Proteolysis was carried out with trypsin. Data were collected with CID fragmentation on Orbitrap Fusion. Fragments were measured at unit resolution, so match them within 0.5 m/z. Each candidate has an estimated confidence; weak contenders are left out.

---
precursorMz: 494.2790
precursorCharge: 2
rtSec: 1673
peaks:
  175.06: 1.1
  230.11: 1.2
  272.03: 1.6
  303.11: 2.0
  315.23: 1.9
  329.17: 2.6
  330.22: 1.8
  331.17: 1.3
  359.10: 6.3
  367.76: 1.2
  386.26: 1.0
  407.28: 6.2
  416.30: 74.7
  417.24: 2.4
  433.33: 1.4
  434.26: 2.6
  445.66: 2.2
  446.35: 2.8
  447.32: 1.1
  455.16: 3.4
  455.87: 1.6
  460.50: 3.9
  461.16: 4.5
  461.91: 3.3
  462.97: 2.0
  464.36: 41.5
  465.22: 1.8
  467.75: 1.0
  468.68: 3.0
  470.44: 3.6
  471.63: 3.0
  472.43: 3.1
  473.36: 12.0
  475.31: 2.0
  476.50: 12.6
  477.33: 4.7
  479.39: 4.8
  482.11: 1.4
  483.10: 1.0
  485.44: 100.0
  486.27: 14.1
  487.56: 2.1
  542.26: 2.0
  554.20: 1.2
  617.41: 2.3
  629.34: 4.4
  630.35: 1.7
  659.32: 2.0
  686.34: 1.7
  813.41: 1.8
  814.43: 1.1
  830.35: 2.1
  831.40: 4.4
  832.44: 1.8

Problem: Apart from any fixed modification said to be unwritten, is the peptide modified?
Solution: Yes, namely a TMT 6/10/11-plex tag on the N-terminus.

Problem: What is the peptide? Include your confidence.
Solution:
- [TMT6plex]-EGSRGPR (fairly confident, 95%)

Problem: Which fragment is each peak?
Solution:
329.17 y3
359.10 b1
416.30 b2
417.24 b2 isotope
475.31 a3
629.34 y6
630.35 y6 isotope

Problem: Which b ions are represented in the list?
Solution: b1 and b2.